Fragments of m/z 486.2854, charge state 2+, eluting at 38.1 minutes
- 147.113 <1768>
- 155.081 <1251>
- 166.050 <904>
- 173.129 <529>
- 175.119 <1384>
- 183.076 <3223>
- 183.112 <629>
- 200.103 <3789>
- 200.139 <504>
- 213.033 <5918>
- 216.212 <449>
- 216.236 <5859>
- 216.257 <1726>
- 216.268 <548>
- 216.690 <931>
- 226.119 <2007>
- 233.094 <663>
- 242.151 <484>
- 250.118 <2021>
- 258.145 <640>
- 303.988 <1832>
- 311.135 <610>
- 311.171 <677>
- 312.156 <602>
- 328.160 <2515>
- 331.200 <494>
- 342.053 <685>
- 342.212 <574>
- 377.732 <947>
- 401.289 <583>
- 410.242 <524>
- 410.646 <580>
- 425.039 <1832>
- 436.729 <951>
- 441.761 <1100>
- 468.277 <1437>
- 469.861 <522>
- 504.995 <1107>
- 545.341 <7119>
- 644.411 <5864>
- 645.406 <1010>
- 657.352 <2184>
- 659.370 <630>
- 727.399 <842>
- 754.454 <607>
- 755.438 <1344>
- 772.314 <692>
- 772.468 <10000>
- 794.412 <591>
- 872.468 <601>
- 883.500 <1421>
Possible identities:
1. AQQVGSLLR 0.99
Mods: none
Cleavages seen: 5 of 8
Source protein: AP-2 complex subunit alpha (ap2a1, A0AB32TP30)
Position in protein: 939-947
Stretches of unproven order: A1-Q2, G5-S6
Assignments: 175.119 y(1) | 183.076 b(2)-NH3 | 200.103 b(2) | 258.145 GSL internal | 311.135 b(3)-NH3 | 328.160 b(3) | 377.732 y(7)-H2O++ | 401.289 y(3) | 441.761 y(8)-H2O++ | 545.341 y(5) | 644.411 y(6) | 754.454 y(7)-H2O | 755.438 y(7)-NH3 | 772.468 y(7) | 883.500 y(8)-NH3

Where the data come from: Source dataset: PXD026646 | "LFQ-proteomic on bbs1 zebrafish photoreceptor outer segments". organism=Danio rerio. Experimental condition: material: photoreceptor outer segments (retina); genotype: wild type sibling; time: adult, 5 months; extract: sucrose gradient enriched outer segments. Peptides were generated by digestion with trypsin. Tandem mass spectra were obtained on Q Exactive HF by means of HCD fragmentation.